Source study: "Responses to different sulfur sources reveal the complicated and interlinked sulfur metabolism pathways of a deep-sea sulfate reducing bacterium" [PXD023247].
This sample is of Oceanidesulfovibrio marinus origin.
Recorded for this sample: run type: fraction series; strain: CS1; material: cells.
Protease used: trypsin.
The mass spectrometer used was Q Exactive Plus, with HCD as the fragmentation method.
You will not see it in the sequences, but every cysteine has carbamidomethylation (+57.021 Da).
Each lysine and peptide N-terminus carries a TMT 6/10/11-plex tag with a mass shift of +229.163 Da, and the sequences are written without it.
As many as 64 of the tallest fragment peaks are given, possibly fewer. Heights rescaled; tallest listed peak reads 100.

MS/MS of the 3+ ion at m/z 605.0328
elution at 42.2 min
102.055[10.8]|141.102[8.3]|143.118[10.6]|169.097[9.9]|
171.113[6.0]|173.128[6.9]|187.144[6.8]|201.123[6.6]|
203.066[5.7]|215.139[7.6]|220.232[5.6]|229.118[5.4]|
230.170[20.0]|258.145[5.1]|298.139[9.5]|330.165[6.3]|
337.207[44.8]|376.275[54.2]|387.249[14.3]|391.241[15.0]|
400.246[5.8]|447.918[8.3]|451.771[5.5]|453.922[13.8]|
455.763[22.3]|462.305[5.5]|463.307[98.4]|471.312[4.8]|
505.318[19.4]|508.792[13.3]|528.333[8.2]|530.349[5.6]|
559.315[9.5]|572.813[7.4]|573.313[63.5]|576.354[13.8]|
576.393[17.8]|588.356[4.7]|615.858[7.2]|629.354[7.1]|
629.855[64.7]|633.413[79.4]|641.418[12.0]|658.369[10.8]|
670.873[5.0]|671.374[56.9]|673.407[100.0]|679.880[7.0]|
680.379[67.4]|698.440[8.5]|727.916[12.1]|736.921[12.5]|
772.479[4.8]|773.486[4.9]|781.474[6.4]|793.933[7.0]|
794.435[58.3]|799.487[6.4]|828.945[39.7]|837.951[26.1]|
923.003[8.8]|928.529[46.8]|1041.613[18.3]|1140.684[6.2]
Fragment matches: [(376.275, "y1 +K"), (505.318, "y2 +E"), (576.354, "y3 +A"), (673.407, "y4 +P"), (337.207, "y4²⁺"), (772.479, "y5 +V"), (471.312, "b2 +QL"), (528.333, "b3 +G"), (641.418, "b4 +L"), (698.440, "b5 +G"), (799.487, "b6 +T"), (928.529, "b7 +E"), (1041.613, "b8 +I"), (1140.684, "b9 +V"), (781.474, "b6-H2O"), (298.139, "int(PAE)"), (102.055, "imm. E"), (230.170, "tag ion")]
Match: QLGLGTEIVPAEK (99%)
Modified residues: only the fixed ones
Theoretical neutral mass: 1812.0762 Da
Error: +0.2 ppm
Explained intensity: 31%
Backbone bonds with an ion: 11 of 12
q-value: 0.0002
Precursor neutral mass: 1812.077 Da